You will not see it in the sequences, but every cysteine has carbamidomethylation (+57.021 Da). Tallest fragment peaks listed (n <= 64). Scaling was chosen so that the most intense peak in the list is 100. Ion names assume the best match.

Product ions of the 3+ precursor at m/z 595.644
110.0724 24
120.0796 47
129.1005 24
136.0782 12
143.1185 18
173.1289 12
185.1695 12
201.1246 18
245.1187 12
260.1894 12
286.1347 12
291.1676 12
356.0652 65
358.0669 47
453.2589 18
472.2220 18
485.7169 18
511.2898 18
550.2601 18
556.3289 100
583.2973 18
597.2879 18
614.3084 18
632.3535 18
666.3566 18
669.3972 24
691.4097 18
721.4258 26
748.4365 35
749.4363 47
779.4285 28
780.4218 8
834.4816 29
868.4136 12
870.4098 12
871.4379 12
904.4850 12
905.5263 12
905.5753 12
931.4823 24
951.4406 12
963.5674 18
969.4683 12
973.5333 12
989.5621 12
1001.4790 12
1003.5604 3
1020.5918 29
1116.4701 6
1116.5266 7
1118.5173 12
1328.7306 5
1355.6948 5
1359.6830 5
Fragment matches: 120.08 imm(F), 136.08 imm(Y), 550.26 b9-NH3²⁺, 556.33 y6, 583.30 b4, 868.41 b7, 951.44 b8-H2O, 969.47 b8, 1116.53 b9
Proposed sequence: YYKQPGMTFLGGGLPR
Match probability: 90%
Mods: none; Monoisotopic mass: 1783.9080 Da; Intensity explained: 22%; Bonds covered: 5 of 15; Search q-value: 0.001; Residues the ladder does not order: Y1-Q4, P5-M7, G11-R16

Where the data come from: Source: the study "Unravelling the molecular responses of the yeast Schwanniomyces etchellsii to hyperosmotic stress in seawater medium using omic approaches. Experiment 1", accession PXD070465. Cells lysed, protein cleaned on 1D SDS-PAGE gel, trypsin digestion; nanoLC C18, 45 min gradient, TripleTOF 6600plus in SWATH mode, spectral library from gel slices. Sample details: organism: Schwanniomyces etchellsii; strain: CECT 11406; material: yeast cells. Peptides were produced with trypsin as the protease. Instrument | TripleTOF 6600+.